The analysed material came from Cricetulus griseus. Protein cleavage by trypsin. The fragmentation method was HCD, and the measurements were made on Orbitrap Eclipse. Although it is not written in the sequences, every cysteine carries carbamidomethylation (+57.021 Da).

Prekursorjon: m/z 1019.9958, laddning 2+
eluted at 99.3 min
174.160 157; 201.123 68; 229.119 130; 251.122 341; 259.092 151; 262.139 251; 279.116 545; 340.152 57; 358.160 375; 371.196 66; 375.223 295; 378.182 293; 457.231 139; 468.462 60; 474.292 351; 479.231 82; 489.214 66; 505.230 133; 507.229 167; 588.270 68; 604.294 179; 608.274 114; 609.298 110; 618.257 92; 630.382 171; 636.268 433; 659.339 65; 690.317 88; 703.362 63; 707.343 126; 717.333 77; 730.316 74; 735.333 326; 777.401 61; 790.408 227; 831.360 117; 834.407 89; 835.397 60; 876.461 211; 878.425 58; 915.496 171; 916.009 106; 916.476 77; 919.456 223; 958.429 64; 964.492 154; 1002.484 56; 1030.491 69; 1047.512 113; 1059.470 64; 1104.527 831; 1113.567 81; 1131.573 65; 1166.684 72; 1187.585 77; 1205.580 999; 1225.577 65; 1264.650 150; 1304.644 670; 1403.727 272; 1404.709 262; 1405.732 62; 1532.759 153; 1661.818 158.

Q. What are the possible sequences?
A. MFVEEVVTGQECGVVLDK
Estimated probability: 99%

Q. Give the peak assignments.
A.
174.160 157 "?"; 201.123 68 "VT internal"; 229.119 130 "VE internal"; 251.122 341 "a2"; 259.092 151 "EE internal"; 262.139 251 "y2"; 279.116 545 "b2"; 340.152 57 "VEE-H2O internal"; 358.160 375 "VEE internal"; 371.196 66 "?"; 375.223 295 "y3"; 378.182 293 "b3"; 457.231 139 "VEEV internal"; 468.462 60 "?"; 474.292 351 "y4"; 479.231 82 "a4"; 489.214 66 "b4-H2O"; 505.230 133 "FVEE internal"; 507.229 167 "b4"; 588.270 68 "?"; 604.294 179 "?"; 608.274 114 "a5"; 609.298 110 "?"; 618.257 92 "b5-H2O"; 630.382 171 "y6"; 636.268 433 "b5"; 659.339 65 "?"; 690.317 88 "?"; 703.362 63 "?"; 707.343 126 "a6"; 717.333 77 "b6-H2O"; 730.316 74 "?"; 735.333 326 "b6"; 777.401 61 "?"; 790.408 227 "y7"; 831.360 117 "?"; 834.407 89 "b7"; 835.397 60 "?"; 876.461 211 "?"; 878.425 58 "?"; 915.496 171 "?"; 916.009 106 "?"; 916.476 77 "?"; 919.456 223 "y8"; 958.429 64 "?"; 964.492 154 "?"; 1002.484 56 "?"; 1030.491 69 "y9-NH3"; 1047.512 113 "y9"; 1059.470 64 "?"; 1104.527 831 "y10"; 1113.567 81 "?"; 1131.573 65 "?"; 1166.684 72 "?"; 1187.585 77 "y11-H2O"; 1205.580 999 "y11"; 1225.577 65 "?"; 1264.650 150 "?"; 1304.644 670 "y12"; 1403.727 272 "y13"; 1404.709 262 "?"; 1405.732 62 "?"; 1532.759 153 "y14"; 1661.818 158 "y15".

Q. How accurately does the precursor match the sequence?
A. m/z (calc) = 1019.9948; error = +0.9 ppm.

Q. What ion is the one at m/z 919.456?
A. m/z 919.456 = y8; the last 8 residues (ECGVVLDK), charge 1+.

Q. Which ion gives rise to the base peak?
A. The ion at m/z 1205.580 is y11, corresponding to the last 11 residues (TGQECGVVLDK), charge 1+.